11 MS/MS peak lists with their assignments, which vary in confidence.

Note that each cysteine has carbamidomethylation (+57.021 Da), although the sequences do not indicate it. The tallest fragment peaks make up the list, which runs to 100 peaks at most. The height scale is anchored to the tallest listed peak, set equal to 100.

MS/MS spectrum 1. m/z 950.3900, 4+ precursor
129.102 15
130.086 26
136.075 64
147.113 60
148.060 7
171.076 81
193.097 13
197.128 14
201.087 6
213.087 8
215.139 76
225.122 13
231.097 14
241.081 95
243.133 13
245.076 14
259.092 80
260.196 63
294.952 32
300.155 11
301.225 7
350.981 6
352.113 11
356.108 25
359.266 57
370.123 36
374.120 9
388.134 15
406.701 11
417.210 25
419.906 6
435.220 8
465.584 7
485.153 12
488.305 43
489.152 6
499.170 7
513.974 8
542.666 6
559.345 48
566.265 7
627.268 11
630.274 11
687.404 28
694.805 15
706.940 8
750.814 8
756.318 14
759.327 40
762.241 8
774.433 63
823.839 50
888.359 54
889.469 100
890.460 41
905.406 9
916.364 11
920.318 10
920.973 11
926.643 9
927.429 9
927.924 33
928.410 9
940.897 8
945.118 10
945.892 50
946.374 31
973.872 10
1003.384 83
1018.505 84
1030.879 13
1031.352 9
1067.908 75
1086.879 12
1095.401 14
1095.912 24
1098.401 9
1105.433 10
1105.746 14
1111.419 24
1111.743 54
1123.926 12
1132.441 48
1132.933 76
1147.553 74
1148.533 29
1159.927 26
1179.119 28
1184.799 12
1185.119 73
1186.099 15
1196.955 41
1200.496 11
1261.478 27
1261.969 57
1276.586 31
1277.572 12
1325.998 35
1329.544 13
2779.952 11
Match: [Acetyl]-ELGYPREEDEEEEEDDEEEEEEEDSQAEVLK
Assignment confidence: high, 90%
Theoretical neutral mass: 3797.5083 Da
Assignments:
129.102 → y1-18
130.086 → y1-17
136.075 → imm(Y)
147.113 → y1
201.087 → AE internal
231.097 → EE-28 internal
241.081 → EE-18 internal
245.076 → ED internal
259.092 → EE internal
260.196 → y2
300.155 → AEV internal
356.108 → EED-18 internal
359.266 → y3
370.123 → EEE-18 internal
374.120 → EED internal
388.134 → EEE internal
488.305 → y4
559.345 → y5
687.404 → y6
694.805 → y12-17^2+
750.814 → b12-18^2+
756.318 → PREEDE internal
759.327 → y13-17^2+
774.433 → y7
823.839 → y14-17^2+
888.359 → y15-17^2+
889.469 → y8
945.892 → prec-18^4+
946.374 → b15^2+
1003.384 → y17-17^2+
1018.505 → y9
1067.908 → y18-17^2+
1123.926 → b18-18^2+
1132.441 → y19-17^2+
1132.933 → b18^2+
1147.553 → y10
1196.955 → y20-17^2+
1261.478 → y21-17^2+
1261.969 → b20^2+
1276.586 → y11
1325.998 → y22-17^2+

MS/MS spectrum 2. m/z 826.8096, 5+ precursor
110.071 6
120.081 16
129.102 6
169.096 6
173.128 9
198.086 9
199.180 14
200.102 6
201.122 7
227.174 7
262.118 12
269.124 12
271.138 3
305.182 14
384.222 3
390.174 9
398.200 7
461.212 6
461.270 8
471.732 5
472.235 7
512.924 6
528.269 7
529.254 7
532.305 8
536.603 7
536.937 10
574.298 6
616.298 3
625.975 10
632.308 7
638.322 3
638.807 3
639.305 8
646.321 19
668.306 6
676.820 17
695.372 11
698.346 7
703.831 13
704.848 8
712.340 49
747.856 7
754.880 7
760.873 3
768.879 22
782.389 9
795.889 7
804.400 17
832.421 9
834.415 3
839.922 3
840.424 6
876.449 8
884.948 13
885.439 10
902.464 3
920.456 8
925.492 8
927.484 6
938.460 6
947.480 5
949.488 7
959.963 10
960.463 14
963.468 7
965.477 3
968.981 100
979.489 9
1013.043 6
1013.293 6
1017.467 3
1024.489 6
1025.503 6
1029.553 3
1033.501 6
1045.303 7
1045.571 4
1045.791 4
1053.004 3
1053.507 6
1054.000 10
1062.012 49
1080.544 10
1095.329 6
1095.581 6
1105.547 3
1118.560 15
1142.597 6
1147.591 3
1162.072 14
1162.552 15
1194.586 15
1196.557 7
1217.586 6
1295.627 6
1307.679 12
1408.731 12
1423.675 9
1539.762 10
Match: FNQAIAHPGEMVGALAAQSLGEPATQMTLNTFHYAGVSAK with an M+1 precursor
Assignment confidence: high, 90%
Theoretical neutral mass: 4128.0197 Da
Assignments:
110.071 → imm(H)
120.081 → imm(F)
129.102 → y1-18
169.096 → PA internal
200.102 → QA internal
201.122 → y2-17
262.118 → b2
271.138 → AAQ internal
305.182 → y3
384.222 → QAIA internal
390.174 → b3
398.200 → PATQ internal
461.212 → b4
461.270 → y5
532.305 → y6
574.298 → b5
639.305 → b12-18^2+
646.321 → y18^3+
668.306 → b13-17^2+
676.820 → b13^2+
695.372 → y7
703.831 → b14-17^2+
712.340 → b14^2+
768.879 → b15^2+
782.389 → b7
795.889 → b16-17^2+
804.400 → b16^2+
832.421 → y8
834.415 → y15^2+
839.922 → b17^2+
840.424 → b17^2+ iso1
884.948 → y16^2+
920.456 → y17^2+
938.460 → b19-18^2+
947.480 → b19^2+
959.963 → y18-18^2+
960.463 → y18-17^2+
968.981 → y18^2+
979.489 → y9
1024.489 → y19-18^2+
1033.501 → y19^2+
1053.004 → y20-18^2+
1053.507 → y20-17^2+
1054.000 → y20-17^2+ iso1
1062.012 → y20^2+
1080.544 → y10
1118.560 → y21^2+
1162.072 → y22^2+
1194.586 → y11
1196.557 → b11
1217.586 → y23-17^2+
1295.627 → b12
1307.679 → y12
1408.731 → y13
1423.675 → b14
1539.762 → y14

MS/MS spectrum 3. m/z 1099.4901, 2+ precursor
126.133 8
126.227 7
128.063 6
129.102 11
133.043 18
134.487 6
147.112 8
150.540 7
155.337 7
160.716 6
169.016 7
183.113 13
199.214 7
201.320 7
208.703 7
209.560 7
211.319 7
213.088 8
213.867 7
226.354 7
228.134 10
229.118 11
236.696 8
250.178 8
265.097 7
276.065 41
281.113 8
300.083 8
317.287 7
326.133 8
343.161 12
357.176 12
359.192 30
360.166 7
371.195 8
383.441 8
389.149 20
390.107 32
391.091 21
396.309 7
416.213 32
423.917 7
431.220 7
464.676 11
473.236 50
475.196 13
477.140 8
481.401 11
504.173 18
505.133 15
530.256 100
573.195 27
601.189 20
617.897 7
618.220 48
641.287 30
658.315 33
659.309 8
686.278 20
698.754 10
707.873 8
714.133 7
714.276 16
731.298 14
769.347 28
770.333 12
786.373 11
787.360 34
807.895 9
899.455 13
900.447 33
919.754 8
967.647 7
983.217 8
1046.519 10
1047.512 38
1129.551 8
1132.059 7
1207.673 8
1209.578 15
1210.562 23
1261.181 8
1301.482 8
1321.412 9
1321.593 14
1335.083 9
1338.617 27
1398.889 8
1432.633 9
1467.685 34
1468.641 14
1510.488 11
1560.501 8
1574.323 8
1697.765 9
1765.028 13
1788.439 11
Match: IDCDNLEQYFIQ[Deamidated]QGGGPDK
Assignment confidence: high, 95%
Theoretical neutral mass: 2196.9634 Da
Assignments:
129.102 → y1-18
133.043 → imm(C(cam))
147.112 → y1
213.088 → PD internal
228.134 → NL internal
229.118 → b2
276.065 → DC internal
343.161 → DNL internal
357.176 → NLE internal
359.192 → y3
371.195 → LEQ internal
389.149 → b3
390.107 → CDN internal
391.091 → DCD internal
416.213 → y4
473.236 → y5
504.173 → b4
505.133 → DCDN internal
530.256 → y6
601.189 → b5-17
618.220 → b5
641.287 → y7-17
658.315 → y7
714.276 → b6-17
731.298 → b6
769.347 → y8-18
770.333 → y8-17
787.360 → y8
900.447 → y9
1047.512 → y10
1210.562 → y11
1321.593 → y12-17
1338.617 → y12
1467.685 → y13

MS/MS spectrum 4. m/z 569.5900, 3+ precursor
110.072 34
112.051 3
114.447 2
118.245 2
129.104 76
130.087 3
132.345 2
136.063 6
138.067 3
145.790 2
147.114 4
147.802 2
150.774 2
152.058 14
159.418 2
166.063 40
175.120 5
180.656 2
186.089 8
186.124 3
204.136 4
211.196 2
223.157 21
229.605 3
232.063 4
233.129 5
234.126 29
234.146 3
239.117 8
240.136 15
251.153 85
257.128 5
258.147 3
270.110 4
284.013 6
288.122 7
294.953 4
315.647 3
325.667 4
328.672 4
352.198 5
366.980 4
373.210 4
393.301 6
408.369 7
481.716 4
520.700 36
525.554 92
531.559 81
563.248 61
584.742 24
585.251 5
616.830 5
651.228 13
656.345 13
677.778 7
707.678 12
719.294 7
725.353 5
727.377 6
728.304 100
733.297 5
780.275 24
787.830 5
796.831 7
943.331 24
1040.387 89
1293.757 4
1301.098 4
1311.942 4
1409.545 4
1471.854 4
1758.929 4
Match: IHSGEKPFGCNDCGK with an M+1 precursor
Assignment confidence: low, 60%
Assignments:
110.072 → imm(H)
129.104 → y1-18
130.087 → y1-17
147.114 → y1
186.124 → y2-18
204.136 → y2
223.157 → a2
251.153 → b2
288.122 → y5-18^2+
531.559 → y14^3+
563.248 → prec-18^3+
719.294 → y13-18^2+
728.304 → y13^2+
787.830 → y14-18^2+
796.831 → y14^2+

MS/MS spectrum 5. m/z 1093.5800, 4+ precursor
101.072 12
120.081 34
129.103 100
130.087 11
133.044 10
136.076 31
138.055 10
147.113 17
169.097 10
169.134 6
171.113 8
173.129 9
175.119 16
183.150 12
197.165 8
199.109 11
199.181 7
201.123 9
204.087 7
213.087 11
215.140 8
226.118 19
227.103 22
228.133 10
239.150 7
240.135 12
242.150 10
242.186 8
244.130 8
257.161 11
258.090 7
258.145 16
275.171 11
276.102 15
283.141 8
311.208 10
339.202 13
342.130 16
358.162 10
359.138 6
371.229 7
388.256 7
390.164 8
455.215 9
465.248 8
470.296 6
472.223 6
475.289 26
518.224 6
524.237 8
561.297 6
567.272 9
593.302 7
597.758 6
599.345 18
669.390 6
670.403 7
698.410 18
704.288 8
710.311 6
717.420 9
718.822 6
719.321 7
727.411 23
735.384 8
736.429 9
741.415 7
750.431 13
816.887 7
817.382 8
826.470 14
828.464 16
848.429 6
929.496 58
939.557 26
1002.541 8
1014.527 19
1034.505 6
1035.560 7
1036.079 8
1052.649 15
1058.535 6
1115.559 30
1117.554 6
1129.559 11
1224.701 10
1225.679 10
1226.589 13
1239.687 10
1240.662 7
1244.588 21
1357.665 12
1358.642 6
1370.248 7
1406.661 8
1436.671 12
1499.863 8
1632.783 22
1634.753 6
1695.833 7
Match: KLEEVVQILGDKFPCTLVAQKIDLPEYQGEPDEISIQK with an M+1 precursor
Assignment confidence: high, 90%
Theoretical neutral mass: 4369.2767 Da
Assignments:
101.072 → imm(Q)
120.081 → imm(F)
129.103 → y1-18
130.087 → y1-17
133.044 → imm(C(cam))
136.076 → imm(Y)
147.113 → y1
242.186 → b2
257.161 → y2-18
258.145 → y2-17
275.171 → y2
342.130 → EPD internal
358.162 → EEV internal
359.138 → PCT internal
371.229 → b3
388.256 → y3
390.164 → PEY internal
455.215 → DLPE internal
465.248 → y8^2+
470.296 → KIDL internal
472.223 → PCTL internal
475.289 → y4
518.224 → PEYQ internal
599.345 → b5
698.410 → b6
704.288 → PEYQGE internal
717.420 → y6
741.415 → b13-18^2+
750.431 → b13^2+
816.887 → y14^2+
817.382 → y14^2+ iso1
826.470 → b7
929.496 → y8
939.557 → b8
1035.560 → b18^2+
1052.649 → b9
1058.535 → y9
1115.559 → y10
1224.701 → b11
1226.589 → y11-17
1406.661 → y12
1499.863 → b13
1632.783 → y14

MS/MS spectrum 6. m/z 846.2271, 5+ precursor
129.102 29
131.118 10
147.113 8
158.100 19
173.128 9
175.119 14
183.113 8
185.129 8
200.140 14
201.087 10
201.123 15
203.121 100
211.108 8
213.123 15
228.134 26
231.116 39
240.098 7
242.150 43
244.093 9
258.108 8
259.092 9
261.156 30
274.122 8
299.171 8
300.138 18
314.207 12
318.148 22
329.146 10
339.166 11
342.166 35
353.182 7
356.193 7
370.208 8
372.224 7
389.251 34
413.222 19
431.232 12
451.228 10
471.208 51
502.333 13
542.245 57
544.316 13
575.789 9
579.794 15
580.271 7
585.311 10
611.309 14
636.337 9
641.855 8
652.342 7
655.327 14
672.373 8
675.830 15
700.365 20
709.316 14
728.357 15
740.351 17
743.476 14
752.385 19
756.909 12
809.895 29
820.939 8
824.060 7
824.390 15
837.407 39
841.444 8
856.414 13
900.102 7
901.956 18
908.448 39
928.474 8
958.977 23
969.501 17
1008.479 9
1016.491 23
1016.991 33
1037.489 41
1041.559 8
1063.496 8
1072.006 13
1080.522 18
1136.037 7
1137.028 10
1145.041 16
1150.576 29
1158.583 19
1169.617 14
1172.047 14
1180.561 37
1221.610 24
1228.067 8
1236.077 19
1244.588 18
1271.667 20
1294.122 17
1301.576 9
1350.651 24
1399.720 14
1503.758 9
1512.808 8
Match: MVSLLQEKNDLQLQVQAEQDNLADAEERCDQLIKNK
Assignment confidence: very high, 99%
Theoretical neutral mass: 4226.0947 Da
Assignments:
129.102 → y1-18
147.113 → y1
173.128 → SL-28 internal
183.113 → SL-18 internal
185.129 → LA internal
200.140 → QV-28 internal
201.087 → AE internal
201.123 → SL internal
203.121 → a2
228.134 → QV internal
231.116 → b2
240.098 → QE-18 internal
242.150 → LQ internal
244.093 → QD internal
258.108 → QE internal
259.092 → EE internal
261.156 → y2
299.171 → VQA internal
300.138 → b3-18
314.207 → SLL internal
318.148 → b3
329.146 → QAE internal
356.193 → QVQ internal
370.208 → QLQ internal
372.224 → y3-17
389.251 → y3
413.222 → b4-18
431.232 → b4
502.333 → y4
544.316 → b5
579.794 → b10^2+
636.337 → b11^2+
652.342 → y10^2+
672.373 → b6
700.365 → b12^2+
743.476 → y6
752.385 → y12^2+
756.909 → b13^2+
809.895 → y13^2+
820.939 → b14^2+
901.956 → y15^2+
958.977 → y16^2+
1016.491 → y17^2+
1016.991 → y17^2+ iso1
1072.006 → y18-17^2+
1080.522 → y18^2+
1136.037 → y19-18^2+
1145.041 → y19^2+
1158.583 → b10
1172.047 → y20-17^2+
1180.561 → y20^2+
1236.077 → y21-17^2+
1244.588 → y21^2+
1271.667 → b11
1294.122 → y22^2+
1399.720 → b12
1503.758 → y12
1512.808 → b13

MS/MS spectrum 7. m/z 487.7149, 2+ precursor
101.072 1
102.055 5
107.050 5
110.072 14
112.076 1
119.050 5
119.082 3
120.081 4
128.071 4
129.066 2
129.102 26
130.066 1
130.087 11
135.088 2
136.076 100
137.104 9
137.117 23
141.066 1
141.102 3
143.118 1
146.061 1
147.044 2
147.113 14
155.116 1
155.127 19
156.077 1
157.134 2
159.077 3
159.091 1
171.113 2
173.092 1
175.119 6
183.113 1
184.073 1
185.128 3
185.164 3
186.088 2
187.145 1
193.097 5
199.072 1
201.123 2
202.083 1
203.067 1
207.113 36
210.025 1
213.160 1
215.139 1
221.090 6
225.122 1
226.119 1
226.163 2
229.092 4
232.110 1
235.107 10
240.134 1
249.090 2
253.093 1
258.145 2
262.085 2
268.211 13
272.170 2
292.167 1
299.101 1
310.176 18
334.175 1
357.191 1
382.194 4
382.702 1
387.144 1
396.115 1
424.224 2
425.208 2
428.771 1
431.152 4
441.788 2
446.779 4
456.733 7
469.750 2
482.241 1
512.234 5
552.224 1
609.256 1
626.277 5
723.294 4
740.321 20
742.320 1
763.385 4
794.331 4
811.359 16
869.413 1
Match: YANNSN[Deamidated]YK
Assignment confidence: very high, 99%
Theoretical neutral mass: 973.4141 Da
Assignments:
129.102 → y1-18
130.087 → y1-17
136.076 → imm(Y)
147.113 → y1
184.073 → NS-18 internal
186.088 → AN internal
202.083 → NS internal
203.067 → SN[Deamidated] internal
207.113 → a2
229.092 → NN internal
235.107 → b2
292.167 → y2-18
310.176 → y2
431.152 → NNSN[Deamidated] internal
512.234 → y4
609.256 → y5-17
626.277 → y5
723.294 → y6-17
740.321 → y6
794.331 → y7-17
811.359 → y7

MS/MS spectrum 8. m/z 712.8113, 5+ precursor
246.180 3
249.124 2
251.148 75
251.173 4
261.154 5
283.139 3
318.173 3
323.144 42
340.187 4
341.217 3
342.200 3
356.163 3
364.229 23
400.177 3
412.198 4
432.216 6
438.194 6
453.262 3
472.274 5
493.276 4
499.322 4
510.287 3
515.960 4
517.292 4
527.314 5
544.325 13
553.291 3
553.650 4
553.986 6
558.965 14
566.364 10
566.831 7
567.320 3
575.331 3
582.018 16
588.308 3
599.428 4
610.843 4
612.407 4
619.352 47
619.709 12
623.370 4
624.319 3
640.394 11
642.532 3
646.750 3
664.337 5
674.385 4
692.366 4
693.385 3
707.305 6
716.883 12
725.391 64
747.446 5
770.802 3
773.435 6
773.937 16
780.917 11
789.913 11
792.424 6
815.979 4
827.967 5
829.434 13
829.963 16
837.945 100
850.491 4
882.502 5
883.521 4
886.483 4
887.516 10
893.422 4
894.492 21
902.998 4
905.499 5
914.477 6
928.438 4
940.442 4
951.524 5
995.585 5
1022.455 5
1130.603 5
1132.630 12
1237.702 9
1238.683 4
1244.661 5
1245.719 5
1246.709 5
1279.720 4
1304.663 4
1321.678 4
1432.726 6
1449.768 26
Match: LHLEGNKLQVLGKDLLLPQPDLRYLFLNGNK with an M+1 precursor
Assignment confidence: high, 90%
Theoretical neutral mass: 3558.0086 Da
Assignments:
251.148 → b2
261.154 → y2
318.173 → y3
341.217 → LQV internal
342.200 → DLL internal
364.229 → b3
432.216 → y4
438.194 → PQPD internal
453.262 → b8^2+
493.276 → b4
515.960 → b14^3+
517.292 → b9^2+
553.650 → b15^3+
553.986 → b15^3+ iso1
558.965 → y14^3+
566.831 → b10^2+
610.843 → y10-17^2+
619.352 → y10^2+
623.370 → b11^2+
664.337 → b6
692.366 → y6
716.883 → y12-17^2+
725.391 → y12^2+
773.435 → b14^2+
773.937 → b14^2+ iso1
780.917 → y13-17^2+
792.424 → b7
829.434 → y14-17^2+
829.963 → b15^2+
837.945 → y14^2+
887.516 → b8-18
894.492 → y15^2+
905.499 → b8
1132.630 → b10
1237.702 → y10
1245.719 → b11
1432.726 → y12-17
1449.768 → y12

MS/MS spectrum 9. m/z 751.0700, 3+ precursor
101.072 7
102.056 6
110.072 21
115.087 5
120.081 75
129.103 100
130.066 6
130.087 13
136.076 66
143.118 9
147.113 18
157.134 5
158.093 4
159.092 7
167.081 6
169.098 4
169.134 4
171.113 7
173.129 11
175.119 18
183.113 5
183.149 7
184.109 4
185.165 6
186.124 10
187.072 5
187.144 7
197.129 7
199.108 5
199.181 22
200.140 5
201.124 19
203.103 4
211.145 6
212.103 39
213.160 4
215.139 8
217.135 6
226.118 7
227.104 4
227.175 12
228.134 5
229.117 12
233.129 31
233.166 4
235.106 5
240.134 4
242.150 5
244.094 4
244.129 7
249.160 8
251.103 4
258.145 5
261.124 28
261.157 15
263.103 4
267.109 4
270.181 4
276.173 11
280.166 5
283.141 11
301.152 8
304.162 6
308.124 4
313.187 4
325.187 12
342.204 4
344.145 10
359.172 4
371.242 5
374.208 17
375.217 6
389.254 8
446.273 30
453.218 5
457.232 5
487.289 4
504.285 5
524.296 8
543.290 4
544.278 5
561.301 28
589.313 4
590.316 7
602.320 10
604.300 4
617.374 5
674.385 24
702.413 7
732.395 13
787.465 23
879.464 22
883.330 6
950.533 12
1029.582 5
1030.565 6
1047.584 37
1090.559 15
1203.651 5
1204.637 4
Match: FKLDLDFPNLPYLLDGKNK with an M+1 precursor
Assignment confidence: moderate, 65%
Competing matches: FKLDLDFPN[Deamidated]LPYLLDGKNK [very low, 25%]
The extra dalton could be deamidation or an isotope peak.
Assignments (top candidate):
120.081 → imm(F)
129.103 → y1-18
130.087 → y1-17
136.076 → imm(Y)
147.113 → y1
183.149 → LP-28 internal
184.109 → PN-28 internal
186.124 → b3-18^2+
199.181 → LL-28 internal
200.140 → NL-28 internal
201.124 → LD-28 internal
211.145 → LP internal
212.103 → PN internal
227.175 → LL internal
228.134 → NL internal
229.117 → LD internal
233.129 → PY-28 internal
235.106 → DF-28 internal
244.129 → y2-17
261.124 → PY internal
261.157 → y2
263.103 → DF internal
276.173 → b2
301.152 → DGK internal
325.187 → PNL internal
342.204 → LDL internal
344.145 → DLD internal
359.172 → FPN internal
371.242 → b3-18
374.208 → LPY internal
389.254 → b3
446.273 → y4
457.232 → LDLD internal
487.289 → LPYL internal
504.285 → b4
524.296 → y9^2+
543.290 → y5-18
544.278 → y5-17
561.301 → y5
602.320 → b10^2+
674.385 → y6
732.395 → b6
787.465 → y7
879.464 → b7
950.533 → y8
1029.582 → y9-18
1030.565 → y9-17
1047.584 → y9
1090.559 → b9
1203.651 → b10

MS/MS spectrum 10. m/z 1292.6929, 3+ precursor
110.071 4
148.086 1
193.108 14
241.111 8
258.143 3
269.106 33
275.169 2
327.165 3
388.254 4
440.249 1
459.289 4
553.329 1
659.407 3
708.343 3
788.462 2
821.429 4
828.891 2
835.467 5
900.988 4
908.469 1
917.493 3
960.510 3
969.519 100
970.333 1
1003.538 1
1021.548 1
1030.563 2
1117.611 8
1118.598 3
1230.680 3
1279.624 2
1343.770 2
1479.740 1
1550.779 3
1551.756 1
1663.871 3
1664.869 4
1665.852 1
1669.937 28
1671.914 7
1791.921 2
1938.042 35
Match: DKQ[Deamidated]HLDDITAARLLPLHHMPTQLLSIEESLALQK
Assignment confidence: low, 60%
Competing matches: DKQHLDDITAARLLPLHHMPTQLLSIEESLALQK with an M+1 precursor [very low, 30%]
The extra dalton could be deamidation or an isotope peak.
Assignments (top candidate):
110.071 → imm(H)
241.111 → HM-28 internal
258.143 → y2-17
269.106 → HM internal
275.169 → y2
327.165 → PTQ internal
388.254 → y3
440.249 → PTQL internal
459.289 → y4
553.329 → PTQLL internal
659.407 → y6
788.462 → y7
835.467 → y15^2+
900.988 → y16^2+
917.493 → y8
960.510 → y17-18^2+
969.519 → y17^2+
1030.563 → y9
1117.611 → y10
1230.680 → y11
1343.770 → y12
1669.937 → y15
1938.042 → y17

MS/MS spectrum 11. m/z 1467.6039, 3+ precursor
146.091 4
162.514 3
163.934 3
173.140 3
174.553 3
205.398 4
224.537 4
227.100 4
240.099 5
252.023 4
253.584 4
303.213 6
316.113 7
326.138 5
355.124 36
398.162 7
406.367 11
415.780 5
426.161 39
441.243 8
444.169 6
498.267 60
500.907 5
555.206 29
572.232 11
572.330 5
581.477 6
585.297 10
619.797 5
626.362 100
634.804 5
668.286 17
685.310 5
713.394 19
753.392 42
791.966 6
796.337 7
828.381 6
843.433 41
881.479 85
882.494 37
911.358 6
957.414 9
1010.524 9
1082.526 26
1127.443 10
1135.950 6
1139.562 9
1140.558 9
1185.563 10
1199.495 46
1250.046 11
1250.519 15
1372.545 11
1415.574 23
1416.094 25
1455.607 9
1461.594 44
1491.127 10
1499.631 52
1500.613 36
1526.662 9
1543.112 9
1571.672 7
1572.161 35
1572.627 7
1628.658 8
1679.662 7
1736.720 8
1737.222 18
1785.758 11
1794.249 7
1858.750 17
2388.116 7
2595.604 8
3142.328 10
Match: QQDAEIEDNTN[Deamidated]GSPASEDTPEEEEEEEEEEEPASPPERK
Assignment confidence: moderate, 80%
Competing matches: QQDAEIEDN[Deamidated]TNGSPASEDTPEEEEEEEEEEEPASPPERK [very low, 20%]
Too few site-determining ions to place the modification firmly.
Assignments (top candidate):
240.099 → b2-17
303.213 → y2
316.113 → DAE internal
355.124 → b3-17
426.161 → b4-17
441.243 → y8^2+
444.169 → QDAE internal
555.206 → b5-17
572.232 → b5
626.362 → y5
634.804 → y11^2+
668.286 → b6-17
685.310 → b6
713.394 → y6
796.337 → b7-18
828.381 → y14^2+
881.479 → y8
911.358 → b8-18
957.414 → y16^2+
1010.524 → y9
1127.443 → b10-17
1139.562 → y10
1140.558 → y10 iso1
1199.495 → y20^2+
1250.046 → y21^2+
1415.574 → y24^2+
1461.594 → prec-18^3+
1491.127 → y26-17^2+
1499.631 → y26^2+
1500.613 → b14
1543.112 → y27^2+
1571.672 → b15
1679.662 → y30^2+
1736.720 → y31^2+
1737.222 → y31^2+ iso1
1794.249 → y32^2+
1858.750 → y33^2+
3142.328 → y28

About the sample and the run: Source species: Homo sapiens. Digestion enzyme: trypsin. Fragmentation method: HCD.